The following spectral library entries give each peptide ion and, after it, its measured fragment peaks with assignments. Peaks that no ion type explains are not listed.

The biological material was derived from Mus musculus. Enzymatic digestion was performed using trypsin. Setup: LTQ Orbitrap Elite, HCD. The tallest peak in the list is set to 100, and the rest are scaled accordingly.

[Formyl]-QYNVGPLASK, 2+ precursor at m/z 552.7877
pk 127.086 4 internal GP-CO
pk 129.066 5 a1
pk 129.102 16 y1-H2O
pk 130.086 8 y1-NH3
pk 136.075 100 immonium Y
pk 147.112 15 y1
pk 155.080 7 internal GP
pk 157.061 4 b1
pk 183.148 5 internal PL-CO
pk 186.123 5 internal NV-CO
pk 211.142 4 internal PL
pk 214.117 3 internal NV
pk 216.135 3 y2-H2O
pk 234.144 22 y2
pk 268.165 8 internal GPL
pk 278.113 18 internal YN
pk 282.181 5 internal PLA
pk 287.170 4 y3-H2O
pk 292.128 8 a2
pk 302.113 8 b2-H2O
pk 303.097 3 b2-NH3
pk 305.181 22 y3
pk 320.123 17 b2
pk 339.201 9 internal GPLA
pk 416.155 18 b3-H2O
pk 434.167 14 b3
pk 515.318 19 y5
pk 533.232 7 b4
pk 572.247 5 b5-H2O
pk 572.339 63 y6
pk 671.408 19 y7
pk 768.425 13 y8-NH3
pk 785.448 17 y8
pk 948.506 3 y9
Match confidence: 90%